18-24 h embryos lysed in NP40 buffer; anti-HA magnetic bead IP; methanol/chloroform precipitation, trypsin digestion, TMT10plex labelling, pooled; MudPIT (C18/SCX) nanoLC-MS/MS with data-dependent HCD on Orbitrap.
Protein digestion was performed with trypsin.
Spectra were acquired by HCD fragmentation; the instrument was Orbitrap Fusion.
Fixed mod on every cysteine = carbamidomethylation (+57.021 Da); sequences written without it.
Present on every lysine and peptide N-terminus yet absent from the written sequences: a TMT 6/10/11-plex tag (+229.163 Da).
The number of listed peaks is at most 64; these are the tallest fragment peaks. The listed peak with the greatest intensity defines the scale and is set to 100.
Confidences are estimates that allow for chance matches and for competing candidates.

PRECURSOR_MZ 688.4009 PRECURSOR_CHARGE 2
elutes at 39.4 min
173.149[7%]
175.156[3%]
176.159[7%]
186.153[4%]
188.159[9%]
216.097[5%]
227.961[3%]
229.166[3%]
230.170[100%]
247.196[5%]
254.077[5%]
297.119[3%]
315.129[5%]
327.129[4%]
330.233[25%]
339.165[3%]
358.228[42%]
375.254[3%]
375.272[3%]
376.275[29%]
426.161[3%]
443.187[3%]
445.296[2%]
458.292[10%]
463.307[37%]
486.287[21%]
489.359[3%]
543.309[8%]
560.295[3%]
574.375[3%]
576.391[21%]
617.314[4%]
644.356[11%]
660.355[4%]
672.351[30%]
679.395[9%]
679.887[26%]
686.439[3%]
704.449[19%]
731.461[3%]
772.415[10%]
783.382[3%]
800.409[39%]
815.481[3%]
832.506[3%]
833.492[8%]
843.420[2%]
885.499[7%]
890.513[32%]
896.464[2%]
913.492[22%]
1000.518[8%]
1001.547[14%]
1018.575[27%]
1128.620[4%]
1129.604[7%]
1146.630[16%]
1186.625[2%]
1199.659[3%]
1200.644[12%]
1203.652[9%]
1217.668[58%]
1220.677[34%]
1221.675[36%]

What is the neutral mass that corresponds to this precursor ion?
It is 1374.787 Da, since (m/z − 1.00728) × 2 gives that value.

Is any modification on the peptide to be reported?
Nope.

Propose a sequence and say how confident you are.
QQGEQLSK
Match probability: 0.99

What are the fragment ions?
230.170 -> intact tag, 297.119 -> internal-QGE-H2O, 315.129 -> internal-QGE, 330.233 -> a(1), 358.228 -> b(1), 376.275 -> y(1), 443.187 -> internal-QGEQ, 445.296 -> y(2)-H2O, 458.292 -> a(2), 463.307 -> y(2), 486.287 -> b(2), 543.309 -> b(3), 576.391 -> y(3), 644.356 -> a(4), 672.351 -> b(4), 679.395 -> p-H2O++, 679.887 -> p-NH3++, 686.439 -> y(4)-H2O, 704.449 -> y(4), 772.415 -> a(5), 783.382 -> b(5)-NH3, 800.409 -> b(5), 815.481 -> y(5)-H2O, 833.492 -> y(5), 885.499 -> a(6), 890.513 -> y(6), 896.464 -> b(6)-NH3, 913.492 -> b(6), 1000.518 -> b(7), 1001.547 -> y(7)-NH3, 1018.575 -> y(7)

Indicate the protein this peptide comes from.
Karst, isoform E (kst, A8JNJ6), residues 2679 to 2686.